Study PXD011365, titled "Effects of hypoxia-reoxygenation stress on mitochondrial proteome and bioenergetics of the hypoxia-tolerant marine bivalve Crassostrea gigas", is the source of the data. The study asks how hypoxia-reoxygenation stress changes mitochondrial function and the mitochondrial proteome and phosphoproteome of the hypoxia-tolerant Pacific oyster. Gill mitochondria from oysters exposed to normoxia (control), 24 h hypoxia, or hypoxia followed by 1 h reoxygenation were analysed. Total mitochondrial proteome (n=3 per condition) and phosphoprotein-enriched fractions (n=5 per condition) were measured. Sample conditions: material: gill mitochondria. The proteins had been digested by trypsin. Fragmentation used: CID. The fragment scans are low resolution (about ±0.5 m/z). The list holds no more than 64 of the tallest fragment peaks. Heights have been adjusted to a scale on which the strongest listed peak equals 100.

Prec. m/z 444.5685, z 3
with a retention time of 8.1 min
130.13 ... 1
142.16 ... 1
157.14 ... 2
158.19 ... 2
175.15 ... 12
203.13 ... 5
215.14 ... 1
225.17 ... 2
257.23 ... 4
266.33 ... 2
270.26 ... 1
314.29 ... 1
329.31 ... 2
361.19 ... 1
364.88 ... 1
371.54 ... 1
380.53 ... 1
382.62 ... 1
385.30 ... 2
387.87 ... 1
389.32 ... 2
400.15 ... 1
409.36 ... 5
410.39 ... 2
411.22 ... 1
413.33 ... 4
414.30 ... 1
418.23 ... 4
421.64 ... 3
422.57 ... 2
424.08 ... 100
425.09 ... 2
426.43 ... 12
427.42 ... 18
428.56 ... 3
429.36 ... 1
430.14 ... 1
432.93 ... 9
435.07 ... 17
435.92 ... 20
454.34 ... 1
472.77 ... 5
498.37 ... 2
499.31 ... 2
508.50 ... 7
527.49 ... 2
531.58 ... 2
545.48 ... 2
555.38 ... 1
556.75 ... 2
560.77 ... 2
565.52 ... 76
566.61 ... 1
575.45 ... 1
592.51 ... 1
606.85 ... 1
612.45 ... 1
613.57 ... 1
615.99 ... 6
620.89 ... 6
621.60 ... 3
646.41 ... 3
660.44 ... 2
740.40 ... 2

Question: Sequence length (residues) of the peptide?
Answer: A total of 13 residues.

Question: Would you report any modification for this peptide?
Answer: Modifications to report: none.

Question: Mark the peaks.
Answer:
646.41	y6
472.77	y9++
508.50	y10++
565.52	y11++
615.99	y12++
203.13	b2
329.31	y3-NH3
175.15	a2

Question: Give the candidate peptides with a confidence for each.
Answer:
- TTNAANIDANKAK | 98%

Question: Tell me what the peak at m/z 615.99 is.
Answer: It is y12++ at m/z 615.99: the last 12 residues (TNAANIDANKAK), charge 2+.

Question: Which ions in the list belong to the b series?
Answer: b2.

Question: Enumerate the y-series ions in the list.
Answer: y6, y9, y10, y11 and y12.

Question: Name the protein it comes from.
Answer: protein-tyrosine-phosphatase (A0A8W8J8L1), residues 864 to 876; number of other genes with the same peptide: 2.